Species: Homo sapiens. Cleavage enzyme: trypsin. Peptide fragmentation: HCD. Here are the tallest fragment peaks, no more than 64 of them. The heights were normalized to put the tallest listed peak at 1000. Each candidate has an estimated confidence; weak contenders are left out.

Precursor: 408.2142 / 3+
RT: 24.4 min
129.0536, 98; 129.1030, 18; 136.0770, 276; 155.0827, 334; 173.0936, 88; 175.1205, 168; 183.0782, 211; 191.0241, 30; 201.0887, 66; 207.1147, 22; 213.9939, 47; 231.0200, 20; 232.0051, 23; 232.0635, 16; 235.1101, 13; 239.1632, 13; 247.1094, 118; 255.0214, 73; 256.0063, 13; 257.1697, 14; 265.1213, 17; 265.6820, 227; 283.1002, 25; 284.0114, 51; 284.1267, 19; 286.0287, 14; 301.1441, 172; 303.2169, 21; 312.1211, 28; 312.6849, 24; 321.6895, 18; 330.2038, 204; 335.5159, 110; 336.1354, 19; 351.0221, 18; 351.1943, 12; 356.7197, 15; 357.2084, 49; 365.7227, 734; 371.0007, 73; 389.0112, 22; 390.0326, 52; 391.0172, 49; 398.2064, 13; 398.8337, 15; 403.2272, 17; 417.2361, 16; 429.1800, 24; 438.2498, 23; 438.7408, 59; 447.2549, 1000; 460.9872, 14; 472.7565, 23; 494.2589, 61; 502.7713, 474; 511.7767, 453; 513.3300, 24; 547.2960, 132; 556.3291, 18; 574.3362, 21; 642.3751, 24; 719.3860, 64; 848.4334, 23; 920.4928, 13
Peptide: EAEYAEARKR, 99%
Modifications: none
Monoisotopic mass: 1221.6102 Da
Precursor mass error: +8.6 ppm
From protein: SUZ RNA-binding domain-containing (SZRD1, Q7Z422)
Location: 92-101
Organism: Homo sapiens
Observed mass: 1221.621 Da
Order taken from the database: A7-R8
Annotation: 136.0770 (imm Y), 173.0936 (a2), 175.1205 (y1), 183.0782 (b2-H2O), 201.0887 (b2), 207.1147 (int(YA-CO)), 235.1101 (int(YA)), 257.1697 (y4-NH3 2+), 265.6820 (y4 2+), 303.2169 (y2), 312.1211 (b3-H2O), 321.6895 (y5-NH3 2+), 330.2038 (y5 2+), 356.7197 (y6-H2O 2+), 357.2084 (y6-NH3 2+), 365.7227 (y6 2+), 438.2498 (y7-H2O 2+), 438.7408 (y7-NH3 2+), 447.2549 (y7 2+), 502.7713 (y8-H2O 2+), 511.7767 (y8 2+), 513.3300 (y4-NH3), 547.2960 (y9 2+), 642.3751 (y5-NH3)